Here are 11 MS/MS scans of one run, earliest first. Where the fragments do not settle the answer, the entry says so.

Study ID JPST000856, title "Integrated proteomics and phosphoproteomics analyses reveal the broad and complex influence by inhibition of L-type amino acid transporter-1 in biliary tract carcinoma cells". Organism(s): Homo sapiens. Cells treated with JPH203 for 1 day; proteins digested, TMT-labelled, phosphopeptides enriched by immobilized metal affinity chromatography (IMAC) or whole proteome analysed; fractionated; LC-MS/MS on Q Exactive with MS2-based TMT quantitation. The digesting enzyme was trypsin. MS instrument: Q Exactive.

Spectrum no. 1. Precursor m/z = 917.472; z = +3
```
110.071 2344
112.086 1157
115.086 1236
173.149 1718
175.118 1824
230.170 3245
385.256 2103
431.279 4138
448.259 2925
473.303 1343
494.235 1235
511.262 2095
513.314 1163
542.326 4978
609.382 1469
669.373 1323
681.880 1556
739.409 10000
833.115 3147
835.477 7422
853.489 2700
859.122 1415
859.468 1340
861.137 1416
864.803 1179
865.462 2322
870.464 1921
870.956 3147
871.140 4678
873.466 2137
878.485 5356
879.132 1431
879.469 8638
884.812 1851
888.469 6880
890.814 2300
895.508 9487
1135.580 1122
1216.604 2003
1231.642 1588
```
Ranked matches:
1) [+229.1629]-SRS[+79.9663]PITTNHRPSPDPEQRPLR (confidence 0.60)
2) [+229.1629]-SRSPITTNHRPS[+79.9663]PDPEQRPLR (confidence 0.15)
3) [+229.1629]-SRSPIT[+79.9663]TNHRPSPDPEQRPLR (confidence 0.05)
Localization is not certain.
Fragment matches (top candidate): immonium H = 110.071, immonium R-NH3 = 112.086, y1 = 175.118, whole tag = 230.170, y3 = 385.256, y7 2+ = 448.259, b2 = 473.303, int. PEQR = 511.262, b3-H3PO4 = 542.326, y7-NH3 = 878.485, b14-H3PO4 2+ = 879.469, parent-H3PO4 3+ = 884.812, y7 = 895.508

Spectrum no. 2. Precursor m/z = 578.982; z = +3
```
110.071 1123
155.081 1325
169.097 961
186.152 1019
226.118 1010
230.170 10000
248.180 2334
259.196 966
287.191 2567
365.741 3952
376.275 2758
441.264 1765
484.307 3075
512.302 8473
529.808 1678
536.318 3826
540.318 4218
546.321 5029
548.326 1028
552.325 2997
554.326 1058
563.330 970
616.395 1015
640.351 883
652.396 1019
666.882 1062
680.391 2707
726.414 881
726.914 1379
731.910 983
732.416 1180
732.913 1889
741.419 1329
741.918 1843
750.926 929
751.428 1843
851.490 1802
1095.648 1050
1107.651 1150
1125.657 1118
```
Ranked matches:
1) [+229.1629]-GPGAPAASS[+79.9663]PTRK[+229.1629] (confidence 0.80)
2) [+229.1629]-GPGAPAAS[+79.9663]SPTRK[+229.1629] (confidence 0.15)
Localization is not certain.
Fragment matches (top candidate): int. PGA = 226.118, whole tag = 230.170, a1 = 259.196, b1 = 287.191, y4 2+ = 365.741, y1 = 376.275, b3 = 441.264, a4 = 484.307, b4 = 512.302, parent-H3PO4 3+ = 546.321, y9-H3PO4 2+ = 563.330, y3-NH3 = 616.395, a6 = 652.396, b6 = 680.391, b7 = 751.428, y9-H3PO4 = 1125.657

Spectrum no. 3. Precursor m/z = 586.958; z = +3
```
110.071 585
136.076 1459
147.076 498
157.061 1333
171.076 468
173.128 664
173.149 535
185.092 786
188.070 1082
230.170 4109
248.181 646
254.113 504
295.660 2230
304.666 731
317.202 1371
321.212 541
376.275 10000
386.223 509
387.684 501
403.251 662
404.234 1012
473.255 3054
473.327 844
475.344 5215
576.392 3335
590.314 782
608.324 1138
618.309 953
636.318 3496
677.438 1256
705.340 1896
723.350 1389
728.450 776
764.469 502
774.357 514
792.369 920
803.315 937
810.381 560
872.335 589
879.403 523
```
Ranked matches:
1) [+229.1629]-SSS[+79.9663]YSSSSTTVK[+229.1629] (confidence 0.85)
2) [+229.1629]-SS[+79.9663]SYSSSSTTVK[+229.1629] (confidence 0.05)
Localization is not certain.
Cleavages seen: 7 of 11
Fragment matches (top candidate): immonium Y = 136.076, whole tag = 230.170, b1 = 317.202, y1 = 376.275, b2-H2O = 386.223, b2 = 404.234, b3-H3PO4 = 473.255, y2 = 475.344, y3 = 576.392, b4-H3PO4 = 636.318, y4 = 677.438, b5-H3PO4 = 723.350, y5 = 764.469, b5-H2O = 803.315, b6-H3PO4 = 810.381

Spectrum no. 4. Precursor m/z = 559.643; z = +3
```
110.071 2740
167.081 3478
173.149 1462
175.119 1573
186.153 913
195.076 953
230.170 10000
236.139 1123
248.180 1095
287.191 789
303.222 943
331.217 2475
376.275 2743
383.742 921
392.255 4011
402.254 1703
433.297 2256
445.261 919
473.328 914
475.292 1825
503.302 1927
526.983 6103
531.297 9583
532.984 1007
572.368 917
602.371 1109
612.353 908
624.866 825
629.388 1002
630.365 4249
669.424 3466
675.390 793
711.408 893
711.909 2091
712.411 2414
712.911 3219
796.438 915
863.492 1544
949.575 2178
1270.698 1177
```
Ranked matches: no reliable match

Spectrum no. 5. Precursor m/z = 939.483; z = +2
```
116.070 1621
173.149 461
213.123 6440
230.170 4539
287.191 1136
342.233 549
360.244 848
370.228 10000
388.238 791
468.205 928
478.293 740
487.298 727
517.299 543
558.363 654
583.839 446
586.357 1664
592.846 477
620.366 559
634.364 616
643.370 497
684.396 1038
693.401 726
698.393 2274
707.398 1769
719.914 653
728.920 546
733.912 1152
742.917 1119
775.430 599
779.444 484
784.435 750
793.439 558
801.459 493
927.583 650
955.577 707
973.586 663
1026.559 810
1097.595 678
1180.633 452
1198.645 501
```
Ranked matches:
1) [+229.1629]-GTPMK[+229.1629]PNTQAT[+79.9663]PP (confidence 0.75)
2) [+229.1629]-GT[+79.9663]PMK[+229.1629]PNTQATPP (confidence 0.15)
3) [+229.1629]-GTPMK[+229.1629]PNT[+79.9663]QATPP (confidence 0.05)
Localization is not certain.
Fragment matches (top candidate): y1 = 116.070, y2 = 213.123, whole tag = 230.170, b1 = 287.191, a2 = 360.244, b2-H2O = 370.228, b2 = 388.238, b7-H2O 2+ = 583.839, int. PMK[+229.1629] = 586.357, b7 2+ = 592.846, b8-H2O 2+ = 634.364, b8 2+ = 643.370, b9-H2O 2+ = 698.393, b9 2+ = 707.398, b10-H2O 2+ = 733.912, b10 2+ = 742.917, b11-H3PO4 2+ = 784.435, b5-H2O = 955.577, b5 = 973.586

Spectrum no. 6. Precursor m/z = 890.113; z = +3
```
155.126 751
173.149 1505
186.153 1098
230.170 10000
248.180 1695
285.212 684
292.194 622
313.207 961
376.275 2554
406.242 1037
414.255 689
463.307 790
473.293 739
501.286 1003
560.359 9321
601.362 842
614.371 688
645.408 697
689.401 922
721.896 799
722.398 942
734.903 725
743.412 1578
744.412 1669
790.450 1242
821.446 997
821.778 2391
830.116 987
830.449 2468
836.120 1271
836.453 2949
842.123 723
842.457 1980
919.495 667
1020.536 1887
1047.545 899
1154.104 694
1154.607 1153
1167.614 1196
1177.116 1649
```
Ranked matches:
1) [+229.1629]-M[+15.9949]TS[+79.9663]LETK[+229.1629]TSDTETEPSK[+229.1629] (confidence 0.30)
2) [+229.1629]-M[+15.9949]T[+79.9663]SLETK[+229.1629]TSDTETEPSK[+229.1629] (confidence 0.25)
3) [+229.1629]-M[+15.9949]TSLETK[+229.1629]TS[+79.9663]DTETEPSK[+229.1629] (confidence 0.10)
4) [+229.1629]-M[+15.9949]TSLET[+79.9663]K[+229.1629]TSDTETEPSK[+229.1629] (confidence 0.10)
Localization is not certain.
Fragment matches (top candidate): whole tag = 230.170, y1 = 376.275, b2-CH4SO = 414.255, y2 = 463.307, y3 = 560.359, y4 = 689.401, y5 = 790.450, y6 = 919.495, y7 = 1020.536

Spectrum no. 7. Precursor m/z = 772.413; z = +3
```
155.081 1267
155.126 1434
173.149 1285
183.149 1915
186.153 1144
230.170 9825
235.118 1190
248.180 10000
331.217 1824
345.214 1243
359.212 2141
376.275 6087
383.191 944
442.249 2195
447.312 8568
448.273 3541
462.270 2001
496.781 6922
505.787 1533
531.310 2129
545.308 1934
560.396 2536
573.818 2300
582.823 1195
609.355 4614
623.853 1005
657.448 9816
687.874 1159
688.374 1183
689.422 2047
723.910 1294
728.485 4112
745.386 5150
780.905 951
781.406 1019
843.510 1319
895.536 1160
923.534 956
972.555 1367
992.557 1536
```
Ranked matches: none found

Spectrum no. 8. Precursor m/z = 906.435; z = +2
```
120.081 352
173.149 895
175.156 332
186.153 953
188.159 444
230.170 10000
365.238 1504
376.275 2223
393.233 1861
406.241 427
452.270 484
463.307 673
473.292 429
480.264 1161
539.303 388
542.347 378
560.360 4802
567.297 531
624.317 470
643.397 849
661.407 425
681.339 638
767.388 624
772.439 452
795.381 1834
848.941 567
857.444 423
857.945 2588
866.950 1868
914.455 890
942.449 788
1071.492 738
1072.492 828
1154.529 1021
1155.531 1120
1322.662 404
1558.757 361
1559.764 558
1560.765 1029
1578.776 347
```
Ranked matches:
1) [+229.1629]-YSSGGNFET[+79.9663]PSK[+229.1629] (confidence 0.99)
Cleavages seen: 11 of 11
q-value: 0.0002
Fragment matches: immonium F = 120.081, whole tag = 230.170, a1 = 365.238, y1 = 376.275, b1 = 393.233, a2 = 452.270, y2 = 463.307, b2 = 480.264, a3 = 539.303, y3-H2O = 542.347, y3 = 560.360, b3 = 567.297, b4 = 624.317, y4-H3PO4 = 643.397, b5 = 681.339, a6 = 767.388, y5-H3PO4 = 772.439, b6 = 795.381, parent-H3PO4 2+ = 857.444, a7 = 914.455, b7 = 942.449, b8 = 1071.492, b8 13C = 1072.492, b9-H3PO4 = 1154.529, b9-H3PO4 13C = 1155.531

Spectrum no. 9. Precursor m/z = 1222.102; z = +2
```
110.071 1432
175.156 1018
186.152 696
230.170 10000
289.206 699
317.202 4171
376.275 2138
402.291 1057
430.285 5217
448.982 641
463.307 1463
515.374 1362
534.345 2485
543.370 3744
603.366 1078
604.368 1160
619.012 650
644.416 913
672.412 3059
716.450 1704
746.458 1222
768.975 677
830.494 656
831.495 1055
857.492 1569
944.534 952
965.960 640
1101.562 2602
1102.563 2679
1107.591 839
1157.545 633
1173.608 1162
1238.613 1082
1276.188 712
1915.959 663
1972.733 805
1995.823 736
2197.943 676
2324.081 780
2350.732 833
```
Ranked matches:
1) [+229.1629]-SLLEGQEDHYNNLS[+79.9663]ASK[+229.1629] (confidence 0.99)
Cleavages seen: 10 of 16
Fragment matches: immonium H = 110.071, whole tag = 230.170, a1 = 289.206, b1 = 317.202, y1 = 376.275, a2 = 402.291, b2 = 430.285, y2 = 463.307, a3 = 515.374, y3 = 534.345, b3 = 543.370, y4-H3PO4 = 603.366, a4 = 644.416, b4 = 672.412, y5-H3PO4 = 716.450, y6-H3PO4 = 830.494, b6 = 857.492, y7-H3PO4 = 944.534, b8 = 1101.562, b8 13C = 1102.563, y8-H3PO4 = 1107.591, b9 = 1238.613

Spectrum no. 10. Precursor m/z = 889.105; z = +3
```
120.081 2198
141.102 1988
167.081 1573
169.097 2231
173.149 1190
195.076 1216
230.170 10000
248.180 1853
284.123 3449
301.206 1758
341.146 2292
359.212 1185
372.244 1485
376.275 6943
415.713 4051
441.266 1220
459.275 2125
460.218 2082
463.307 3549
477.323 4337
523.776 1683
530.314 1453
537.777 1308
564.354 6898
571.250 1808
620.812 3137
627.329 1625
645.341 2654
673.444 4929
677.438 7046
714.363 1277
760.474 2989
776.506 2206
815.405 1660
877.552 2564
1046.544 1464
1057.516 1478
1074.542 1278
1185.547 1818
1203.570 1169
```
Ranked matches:
1) [+229.1629]-AASADS[+79.9663]TTEGTPADGFTVLSTK[+229.1629] (confidence 0.65)
2) [+229.1629]-AASADSTTEGT[+79.9663]PADGFTVLSTK[+229.1629] (confidence 0.15)
3) [+229.1629]-AASADST[+79.9663]TEGTPADGFTVLSTK[+229.1629] (confidence 0.15)
4) [+229.1629]-AASADSTT[+79.9663]EGTPADGFTVLSTK[+229.1629] (confidence 0.05)
Localization is not certain.
Fragment matches (top candidate): immonium F = 120.081, int. PA-CO = 141.102, int. PA = 169.097, whole tag = 230.170, int. PAD = 284.123, b1 = 301.206, int. PADG = 341.146, b2 = 372.244, y1 = 376.275, b3-H2O = 441.266, b3 = 459.275, y2 = 477.323, b4 = 530.314, y3 = 564.354, b5-H2O = 627.329, b5 = 645.341, y4 = 677.438, b6-H3PO4 = 714.363, y5 = 776.506, b7-H3PO4 = 815.405, y6 = 877.552, b11-H3PO4 = 1203.570

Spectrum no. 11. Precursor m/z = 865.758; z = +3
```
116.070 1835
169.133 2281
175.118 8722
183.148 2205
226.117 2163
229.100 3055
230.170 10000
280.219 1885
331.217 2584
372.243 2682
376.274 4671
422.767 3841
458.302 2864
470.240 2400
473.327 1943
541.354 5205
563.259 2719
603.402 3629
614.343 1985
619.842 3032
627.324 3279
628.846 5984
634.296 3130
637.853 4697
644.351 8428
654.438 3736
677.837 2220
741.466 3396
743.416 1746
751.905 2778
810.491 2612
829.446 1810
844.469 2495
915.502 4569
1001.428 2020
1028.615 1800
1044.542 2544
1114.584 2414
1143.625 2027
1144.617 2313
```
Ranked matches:
1) [+229.1629]-K[+229.1629]SS[+79.9663]TVS[+79.9663]EDVEATVPMLQR (confidence 0.60)
2) [+229.1629]-K[+229.1629]S[+79.9663]STVS[+79.9663]EDVEATVPMLQR (confidence 0.25)
3) [+229.1629]-K[+229.1629]SST[+79.9663]VS[+79.9663]EDVEATVPMLQR (confidence 0.10)
Localization is not certain.
Fragment matches (top candidate): y1 = 175.118, whole tag = 230.170, b3-H3PO4 2+ = 372.243, b4-H3PO4 2+ = 422.767, int. PMLQ = 470.240, y5-NH3 = 627.324, y5 = 644.351, b8-H3PO4 2+ = 677.837, y6 = 743.416, y7 = 844.469, y8 = 915.502, y9 = 1044.542, y10 = 1143.625